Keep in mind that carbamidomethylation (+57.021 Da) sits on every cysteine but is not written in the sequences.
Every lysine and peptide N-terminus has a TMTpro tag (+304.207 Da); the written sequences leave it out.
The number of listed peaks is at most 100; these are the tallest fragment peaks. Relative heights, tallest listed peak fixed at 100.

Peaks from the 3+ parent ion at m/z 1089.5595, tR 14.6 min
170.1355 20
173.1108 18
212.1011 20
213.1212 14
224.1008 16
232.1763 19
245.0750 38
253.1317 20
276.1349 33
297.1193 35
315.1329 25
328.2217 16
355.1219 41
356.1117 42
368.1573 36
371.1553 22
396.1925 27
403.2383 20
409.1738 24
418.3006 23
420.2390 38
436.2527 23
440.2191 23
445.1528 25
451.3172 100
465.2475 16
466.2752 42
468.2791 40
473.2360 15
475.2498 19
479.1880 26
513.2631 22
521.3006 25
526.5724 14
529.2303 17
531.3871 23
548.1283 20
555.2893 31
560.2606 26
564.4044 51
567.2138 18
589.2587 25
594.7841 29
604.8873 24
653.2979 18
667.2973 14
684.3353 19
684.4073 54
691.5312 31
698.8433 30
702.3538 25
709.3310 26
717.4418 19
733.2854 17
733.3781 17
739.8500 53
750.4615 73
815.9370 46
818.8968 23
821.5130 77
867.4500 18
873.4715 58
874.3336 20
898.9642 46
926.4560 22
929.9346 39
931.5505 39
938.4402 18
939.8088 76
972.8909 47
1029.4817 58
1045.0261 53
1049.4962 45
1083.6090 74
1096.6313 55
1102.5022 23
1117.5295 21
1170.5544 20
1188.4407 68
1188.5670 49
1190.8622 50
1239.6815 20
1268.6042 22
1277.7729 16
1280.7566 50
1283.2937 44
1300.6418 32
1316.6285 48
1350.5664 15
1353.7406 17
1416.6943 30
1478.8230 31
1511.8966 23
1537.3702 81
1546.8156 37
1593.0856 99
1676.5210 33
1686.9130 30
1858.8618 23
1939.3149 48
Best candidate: DPDAGIDEAQVEQDAQALFQAGELK (99%)
Modified residues: only the fixed ones; Molecular formula: C129[13C]14H226N32[15N]4O50; Error: -1.0 ppm; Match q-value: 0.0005; Order taken from the database: P2-I6, D7-E8, V11-A15, A17-L18, F19-Q20, G22-E23
Assignments: 451.3172 -> y1+ | 821.5130 -> y5+ | 750.4615 -> y4+ | 873.4715 -> b6+ | 1096.6313 -> y7+ | 564.4044 -> y2+ | 1280.7566 -> y9+ | 1188.5670 -> b9+ | 1316.6285 -> b10+ | 466.2752 -> y6-H2O++ | 931.5505 -> y6-H2O+ | 420.2390 -> b1+ | 1858.8618 -> b15+ | 1117.5295 -> b8+ | 1170.5544 -> b9-H2O+

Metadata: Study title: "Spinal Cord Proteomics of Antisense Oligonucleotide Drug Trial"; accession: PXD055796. The sample analysed here came from Homo sapiens. Post-mortem spinal cord tissue from C9orf72 ALS patients treated with the antisense oligonucleotide BIIB078, untreated C9orf72 ALS cases and controls was profiled by global proteomics to assess target engagement and proteome changes. Samples were TMT-multiplexed in two batches, each fractionated offline by high-pH reversed-phase chromatography. The sample: run type: fraction series; material: spinal cord tissue; extract: high-pH reversed-phase peptide fraction; fraction: 60. Peptides were generated by digestion with trypsin. Instrument: Orbitrap Astral; fragmentation: HCD.